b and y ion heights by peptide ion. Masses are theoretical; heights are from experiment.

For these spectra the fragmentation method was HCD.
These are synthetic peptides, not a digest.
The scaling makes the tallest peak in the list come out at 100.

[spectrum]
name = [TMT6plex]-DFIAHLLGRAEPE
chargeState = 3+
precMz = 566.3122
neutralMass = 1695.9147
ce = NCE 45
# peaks
1) (148.060 5) y(1)
2) (245.113 33) y(2)
3) (345.197 62) b(1)
4) (407.226 9) b(5)++
5) (463.768 2) b(6)++
6) (492.266 100) b(2)
7) (601.294 1) y(5)
8) (605.350 79) b(3)
9) (658.315 11) y(6)
10) (676.387 71) b(4)
11) (771.400 26) y(7)
12) (813.446 3) b(5)
13) (884.484 16) y(8)
14) (1021.543 3) y(9)
15) (1092.580 1) y(10)

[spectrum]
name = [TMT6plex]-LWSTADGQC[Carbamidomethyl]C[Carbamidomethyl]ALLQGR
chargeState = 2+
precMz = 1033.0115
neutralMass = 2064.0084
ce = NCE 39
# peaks
1) (175.119 48) y(1)
2) (232.140 15) y(2)
3) (343.254 100) b(1)
4) (360.199 14) y(3)
5) (473.283 10) y(4)
6) (529.334 31) b(2)
7) (586.367 6) y(5)
8) (616.366 16) b(3)
9) (657.404 7) y(6)
10) (717.413 13) b(4)
11) (788.450 10) b(5)
12) (817.435 5) y(7)
13) (903.477 20) b(6)
14) (960.499 4) b(7)
15) (977.466 5) y(8)
16) (1088.557 6) b(8)
17) (1162.546 40) y(10)
18) (1248.588 2) b(9)
19) (1277.573 4) y(11)
20) (1348.610 3) y(12)
21) (1449.657 2) y(13)
22) (1479.656 1) b(11)
23) (1536.689 4) y(14)
24) (1722.769 2) y(15)

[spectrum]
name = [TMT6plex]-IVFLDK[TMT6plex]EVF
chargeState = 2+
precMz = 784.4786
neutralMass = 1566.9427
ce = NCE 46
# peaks
1) (166.086 2) y(1)
2) (343.254 100) b(1)
3) (442.323 67) b(2)
4) (587.884 4) b(6)++
5) (589.391 43) b(3)
6) (652.405 3) b(7)++
7) (702.475 11) b(4)
8) (751.455 20) y(4)
9) (817.502 31) b(5)
10) (866.482 6) y(5)
11) (979.566 6) y(6)
12) (1126.635 3) y(7)
13) (1225.703 3) y(8)

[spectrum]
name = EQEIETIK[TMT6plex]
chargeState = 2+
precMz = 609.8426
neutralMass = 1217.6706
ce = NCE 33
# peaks
1) (258.108 27) b(2)
2) (376.276 91) y(1)
3) (387.151 23) b(3)
4) (489.360 41) y(2)
5) (590.407 74) y(3)
6) (719.450 100) y(4)
7) (832.534 31) y(5)
8) (961.577 23) y(6)

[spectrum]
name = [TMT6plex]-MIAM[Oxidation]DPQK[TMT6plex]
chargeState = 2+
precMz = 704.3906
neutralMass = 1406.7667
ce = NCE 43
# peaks
1) (361.211 63) b(1)
2) (376.276 38) y(1)
3) (474.295 31) b(2)
4) (504.334 9) y(2)
5) (545.332 22) b(3)
6) (601.387 100) y(3)
7) (716.414 4) y(4)
8) (807.394 3) b(5)

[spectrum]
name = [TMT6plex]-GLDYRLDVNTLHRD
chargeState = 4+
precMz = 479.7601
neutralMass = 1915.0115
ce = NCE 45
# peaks
1) (134.045 3) y(1)
2) (214.106 18) y(3)++
3) (287.192 18) b(1)
4) (290.146 23) y(2)
5) (400.276 19) b(2)
6) (417.737 24) b(5)++
7) (427.205 68) y(3)
8) (474.279 2) b(6)++
9) (515.303 99) b(3)
10) (531.793 100) b(7)++
11) (540.289 23) y(4)
12) (581.327 6) b(8)++
13) (638.348 12) b(9)++
14) (641.337 8) y(5)
15) (678.366 7) b(4)
16) (755.379 4) y(6)

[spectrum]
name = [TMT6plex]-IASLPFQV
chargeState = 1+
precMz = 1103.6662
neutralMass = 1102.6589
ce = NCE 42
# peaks
1) (246.145 3) y(2)
2) (343.254 70) b(1)
3) (393.213 1) y(3)
4) (414.291 99) b(2)
5) (490.266 1) y(4)
6) (501.323 100) b(3)
7) (614.407 10) b(4)

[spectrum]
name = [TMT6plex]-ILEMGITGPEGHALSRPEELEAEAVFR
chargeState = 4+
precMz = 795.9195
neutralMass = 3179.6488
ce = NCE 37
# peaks
1) (175.119 23) y(1)
2) (322.187 3) y(2)
3) (343.254 17) b(1)
4) (421.256 2) y(3)
5) (456.338 11) b(2)
6) (492.293 9) y(4)
7) (585.381 37) b(3)
8) (618.655 6) y(16)+++
9) (621.336 5) y(5)
10) (637.662 4) y(17)+++
11) (692.373 12) y(6)
12) (713.027 16) y(19)+++
13) (716.421 19) b(4)
14) (723.373 3) y(12)++
15) (732.034 18) y(20)+++
16) (732.890 3) b(12)++
17) (765.717 9) y(21)+++
18) (766.889 12) y(13)++
19) (768.408 6) b(13)++
20) (773.443 100) b(5)
21) (821.415 8) y(7)
22) (822.419 4) y(23)+++
23) (823.431 22) y(14)++
24) (830.435 4) b(21)+++
25) (858.949 45) y(15)++
26) (886.527 28) b(6)
27) (927.479 20) y(16)++
28) (934.499 10) y(8)
29) (955.990 35) y(17)++
30) (987.575 13) b(7)
31) (1020.511 17) y(18)++
32) (1044.596 12) b(8)
33) (1063.542 6) y(9)
34) (1069.037 37) y(19)++
35) (1097.548 46) y(20)++
36) (1148.072 29) y(21)++
37) (1233.125 4) y(23)++
38) (1289.637 11) y(11)

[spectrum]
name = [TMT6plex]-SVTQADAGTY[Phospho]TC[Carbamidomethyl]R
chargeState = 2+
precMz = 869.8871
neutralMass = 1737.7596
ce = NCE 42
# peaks
1) (175.119 42) y(1)
2) (317.202 100) b(1)
3) (335.150 16) y(2)
4) (416.271 47) b(2)
5) (436.197 11) y(3)
6) (517.318 30) b(3)
7) (645.377 27) b(4)
8) (679.227 4) y(4)
9) (716.414 11) b(5)
10) (780.275 3) y(5)
11) (831.441 44) b(6)
12) (837.296 11) y(6)
13) (902.478 10) b(7)
14) (908.333 46) y(7)
15) (959.500 7) b(8)
16) (1023.360 5) y(8)
17) (1060.547 3) b(9)
18) (1094.397 5) y(9)
19) (1323.504 3) y(11)
20) (1564.655 2) b(12)

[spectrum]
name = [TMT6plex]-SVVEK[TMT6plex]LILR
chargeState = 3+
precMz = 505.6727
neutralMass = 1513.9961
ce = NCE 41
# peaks
1) (175.119 88) y(1)
2) (288.203 9) y(2)
3) (317.202 17) b(1)
4) (401.287 6) y(3)
5) (416.271 25) b(2)
6) (436.318 14) y(5)++
7) (501.323 100) b(5)++
8) (514.371 6) y(4)
9) (515.339 20) b(3)
10) (550.374 11) y(7)++
11) (557.865 83) b(6)++
12) (599.908 14) y(8)++
13) (614.407 34) b(7)++
14) (644.382 16) b(4)
15) (670.950 21) b(8)++
16) (871.629 2) y(5)
17) (1000.672 4) y(6)
18) (1099.740 3) y(7)

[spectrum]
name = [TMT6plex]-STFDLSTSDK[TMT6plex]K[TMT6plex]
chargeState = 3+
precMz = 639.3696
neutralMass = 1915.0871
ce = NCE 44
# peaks
1) (317.202 56) b(1)
2) (367.270 73) y(2)++
3) (376.276 55) y(1)
4) (418.250 36) b(2)
5) (424.784 3) y(3)++
6) (468.300 7) y(4)++
7) (518.824 6) y(5)++
8) (562.340 7) y(6)++
9) (565.318 14) b(3)
10) (618.882 15) y(7)++
11) (676.395 5) y(8)++
12) (680.345 100) b(4)
13) (733.534 13) y(2)
14) (749.930 3) y(9)++
15) (770.917 2) b(10)++
16) (793.429 14) b(5)
17) (800.453 3) y(10)++
18) (848.561 3) y(3)
19) (935.593 5) y(4)
20) (981.509 3) b(7)
21) (1036.640 4) y(5)
22) (1068.541 1) b(8)
23) (1123.672 7) y(6)
24) (1183.568 9) b(9)
25) (1236.756 2) y(7)

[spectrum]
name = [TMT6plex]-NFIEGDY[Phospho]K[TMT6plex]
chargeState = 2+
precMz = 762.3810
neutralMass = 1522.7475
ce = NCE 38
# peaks
1) (344.213 100) b(1)
2) (376.276 26) y(1)
3) (491.282 96) b(2)
4) (604.366 54) b(3)
5) (619.305 71) y(2)
6) (733.408 49) b(4)
7) (790.430 7) b(5)
8) (791.354 46) y(4)
9) (905.457 43) b(6)
10) (920.396 13) y(5)
11) (1033.480 14) y(6)
12) (1148.486 3) b(7)
13) (1180.549 7) y(7)